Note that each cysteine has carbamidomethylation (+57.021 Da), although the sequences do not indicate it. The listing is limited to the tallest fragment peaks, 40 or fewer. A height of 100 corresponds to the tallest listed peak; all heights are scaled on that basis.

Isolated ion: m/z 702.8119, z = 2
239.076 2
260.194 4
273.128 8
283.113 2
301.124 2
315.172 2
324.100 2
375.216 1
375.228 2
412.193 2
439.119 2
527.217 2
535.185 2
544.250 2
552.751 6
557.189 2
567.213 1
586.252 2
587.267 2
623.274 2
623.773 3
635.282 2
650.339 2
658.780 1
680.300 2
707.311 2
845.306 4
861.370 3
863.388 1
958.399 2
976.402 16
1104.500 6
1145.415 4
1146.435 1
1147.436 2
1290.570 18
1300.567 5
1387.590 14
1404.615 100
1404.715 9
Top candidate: NWKDYCYDLK
ID confidence: secure, 99%
Mods: only the fixed ones
Theoretical neutral mass: 1403.6180 Da
Error: -6.2 ppm
Matched intensity: 74%
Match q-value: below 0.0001
Observed mass: 1403.609 Da
Order not fixed by the main ion series: C6-Y7, L9-K10
Peak annotations:
239.076 2 unassigned
260.194 4 y2
273.128 8 a2
283.113 2 b2-18
301.124 2 b2
315.172 2 unassigned
324.100 2 unassigned
375.216 1 unassigned
375.228 2 y3
412.193 2 b3-17
439.119 2 unassigned
527.217 2 b4-17
535.185 2 unassigned
544.250 2 b4
552.751 6 y8^2
557.189 2 unassigned
567.213 1 unassigned
586.252 2 unassigned
587.267 2 unassigned
623.274 2 unassigned
623.773 3 unassigned
635.282 2 unassigned
650.339 2 unassigned
658.780 1 unassigned
680.300 2 y5-18
707.311 2 b5
845.306 4 unassigned
861.370 3 y6
863.388 1 unassigned
958.399 2 y7-18
976.402 16 y7
1104.500 6 y8
1145.415 4 b8
1146.435 1 unassigned
1147.436 2 unassigned
1290.570 18 y9
1300.567 5 unassigned
1387.590 14 unassigned
1404.615 100 prec
1404.715 9 unassigned

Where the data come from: The digest was prepared with trypsin.